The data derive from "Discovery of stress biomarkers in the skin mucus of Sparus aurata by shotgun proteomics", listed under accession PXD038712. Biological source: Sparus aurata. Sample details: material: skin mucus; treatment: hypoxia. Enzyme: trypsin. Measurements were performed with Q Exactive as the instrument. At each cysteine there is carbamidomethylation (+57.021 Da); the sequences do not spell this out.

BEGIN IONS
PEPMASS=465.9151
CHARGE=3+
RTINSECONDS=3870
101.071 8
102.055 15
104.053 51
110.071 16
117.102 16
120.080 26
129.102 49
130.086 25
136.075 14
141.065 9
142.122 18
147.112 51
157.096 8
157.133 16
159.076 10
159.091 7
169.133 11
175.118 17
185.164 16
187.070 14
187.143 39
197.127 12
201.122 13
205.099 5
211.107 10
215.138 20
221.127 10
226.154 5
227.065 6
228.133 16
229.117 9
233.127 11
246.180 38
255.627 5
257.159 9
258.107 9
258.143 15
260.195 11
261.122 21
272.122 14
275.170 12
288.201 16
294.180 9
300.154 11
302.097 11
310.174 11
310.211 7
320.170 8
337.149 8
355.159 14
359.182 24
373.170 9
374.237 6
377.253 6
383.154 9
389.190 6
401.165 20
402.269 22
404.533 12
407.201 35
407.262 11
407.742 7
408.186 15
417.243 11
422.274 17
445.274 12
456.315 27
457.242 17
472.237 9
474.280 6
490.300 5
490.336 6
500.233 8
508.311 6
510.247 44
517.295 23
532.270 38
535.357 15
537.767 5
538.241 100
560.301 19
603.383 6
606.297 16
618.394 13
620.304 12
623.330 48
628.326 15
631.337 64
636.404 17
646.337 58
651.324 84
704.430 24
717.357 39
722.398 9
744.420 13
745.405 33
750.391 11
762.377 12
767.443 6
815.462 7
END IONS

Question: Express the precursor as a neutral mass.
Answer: 1394.723 Da, from (m/z − 1.00728) × 3.

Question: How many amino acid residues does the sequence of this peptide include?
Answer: 12 residues.

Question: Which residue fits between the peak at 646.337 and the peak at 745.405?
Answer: The gap equals 99.068 and corresponds to valine (V), which has a residue mass of 99.068.

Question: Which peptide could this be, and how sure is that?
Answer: RYSMLVEDGVVK
ID confidence: 99%

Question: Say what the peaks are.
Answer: y1 +K at 147.112, y2 +V at 246.180, y4 +GV at 402.269, y5 +D at 517.295, y6 +E at 646.337, y7 +V at 745.405, b2 +RY at 320.170, b3 +S at 407.201, b4 +M at 538.241, b5 +L at 651.324, b6 +V at 750.391, y1-H2O at 129.102, y1-NH3 at 130.086, y6-H2O at 628.326, b3-H2O at 389.190, a4 at 510.247, a5 at 623.330, a6 at 722.398, int(DGV) at 272.122, int(EDG) at 302.097, int(VEDG) at 401.165, Imm-E at 102.055, Imm-M at 104.053, Imm-Y at 136.075
Probable co-eluting peptide: KPPVLTMADAVQK (3+, m/z 466.60): b2 at 226.154, y2 at 275.170, y3 at 374.237, b4 at 422.274, y4 at 445.274, b5 at 535.357, y5 at 560.301, y6 at 631.337, b6 at 636.404, y7 at 762.377, b7 at 767.443